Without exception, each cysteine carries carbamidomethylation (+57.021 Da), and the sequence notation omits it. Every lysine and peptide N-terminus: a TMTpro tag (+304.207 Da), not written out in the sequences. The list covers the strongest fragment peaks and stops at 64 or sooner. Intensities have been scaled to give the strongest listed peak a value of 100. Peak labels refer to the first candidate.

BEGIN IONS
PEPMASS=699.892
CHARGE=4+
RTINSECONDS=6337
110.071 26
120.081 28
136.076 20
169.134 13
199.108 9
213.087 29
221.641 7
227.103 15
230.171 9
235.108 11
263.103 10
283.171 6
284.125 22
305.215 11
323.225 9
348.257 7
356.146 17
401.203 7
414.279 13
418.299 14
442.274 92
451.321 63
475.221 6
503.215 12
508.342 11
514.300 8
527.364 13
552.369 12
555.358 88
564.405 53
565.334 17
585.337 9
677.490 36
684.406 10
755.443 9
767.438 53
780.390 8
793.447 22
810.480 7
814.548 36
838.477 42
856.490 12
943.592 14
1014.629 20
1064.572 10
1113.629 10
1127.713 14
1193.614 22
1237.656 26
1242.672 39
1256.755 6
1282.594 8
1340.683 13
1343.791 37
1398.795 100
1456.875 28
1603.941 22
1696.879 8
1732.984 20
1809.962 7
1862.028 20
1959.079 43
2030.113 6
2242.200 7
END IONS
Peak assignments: 451.32 -> y1+ +K | 564.41 -> y2+ +I | 677.49 -> y3+ +L | 814.55 -> y4+ +H | 943.59 -> y5+ +E | 1014.63 -> y6+ +A | 1127.71 -> y7+ +L | 1256.76 -> y8+ +E | 1343.79 -> y9+ +S | 1456.88 -> y10+ +I | 1603.94 -> y11+ +F | 1732.98 -> y12+ +E | 1862.03 -> y13+ +E | 1959.08 -> y14+ +P | 2030.11 -> y15+ +A | 2242.20 -> y17+ +PD | 442.27 -> b1+ +H | 221.64 -> b1++ | 555.36 -> b2+ +I | 767.44 -> b4+ +PD | 838.48 -> b5+ +A | 1064.57 -> b7+ +PE | 1193.61 -> b8+ +E | 1340.68 -> b9+ +F | 414.28 -> a1+ | 527.36 -> a2+ | 810.48 -> a5+ | 199.11 -> int PE-CO | 213.09 -> int PD | 227.10 -> int PE | 284.13 -> int PDA | 356.15 -> int PEE | 401.20 -> int SELA | 503.22 -> int PEEF | 110.07 -> immonium H | 120.08 -> immonium F | 305.22 -> cleaved tag
Candidates:
#1 HIPDAPEEFISELAEHLIK - 99%
Matched intensity: 69% | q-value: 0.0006 | Observed mass: 2795.539 Da | Residues the ladder does not order: P3-D4

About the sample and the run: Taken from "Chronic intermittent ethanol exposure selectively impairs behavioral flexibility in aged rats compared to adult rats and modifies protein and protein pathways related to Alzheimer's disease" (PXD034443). The sample originates from Rattus norvegicus. Enzyme used for proteolysis: trypsin. Data were collected on Q Exactive HF.